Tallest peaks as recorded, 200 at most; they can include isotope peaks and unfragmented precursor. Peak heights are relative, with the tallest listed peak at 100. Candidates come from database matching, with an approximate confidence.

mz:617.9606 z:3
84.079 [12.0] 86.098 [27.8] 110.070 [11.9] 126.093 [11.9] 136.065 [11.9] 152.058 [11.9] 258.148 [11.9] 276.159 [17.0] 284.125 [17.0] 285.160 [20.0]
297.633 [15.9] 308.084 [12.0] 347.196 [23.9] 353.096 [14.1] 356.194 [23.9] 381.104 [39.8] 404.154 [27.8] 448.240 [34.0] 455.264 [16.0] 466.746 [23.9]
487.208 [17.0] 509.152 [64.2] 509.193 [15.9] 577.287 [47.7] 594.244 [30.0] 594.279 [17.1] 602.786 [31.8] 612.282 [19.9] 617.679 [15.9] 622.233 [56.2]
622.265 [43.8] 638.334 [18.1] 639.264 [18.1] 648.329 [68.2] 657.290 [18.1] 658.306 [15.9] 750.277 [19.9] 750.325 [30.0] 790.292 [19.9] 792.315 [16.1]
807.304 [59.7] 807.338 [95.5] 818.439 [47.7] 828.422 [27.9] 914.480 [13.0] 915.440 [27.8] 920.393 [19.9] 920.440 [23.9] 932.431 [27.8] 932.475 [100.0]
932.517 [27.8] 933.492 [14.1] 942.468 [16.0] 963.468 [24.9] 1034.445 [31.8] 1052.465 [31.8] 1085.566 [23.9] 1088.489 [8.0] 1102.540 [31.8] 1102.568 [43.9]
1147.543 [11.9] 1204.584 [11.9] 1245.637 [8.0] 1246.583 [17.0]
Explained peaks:
y7: 818.439
y8: 932.475
y8^2: 466.746
b6: 658.306
b8: 920.393
b9: 1034.445
y8-NH3: 915.440
precursor-NH3^3: 612.282
immonium L/I: 86.098
Proposed sequence: TLNSNQFDNEDAIKDK 0.40

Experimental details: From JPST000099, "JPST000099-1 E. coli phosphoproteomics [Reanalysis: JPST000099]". Derived from Escherichia coli. The sample: extract: phosphopeptide enrichment. The peptides result from digestion with trypsin. Analysis was carried out on TripleTOF 5600.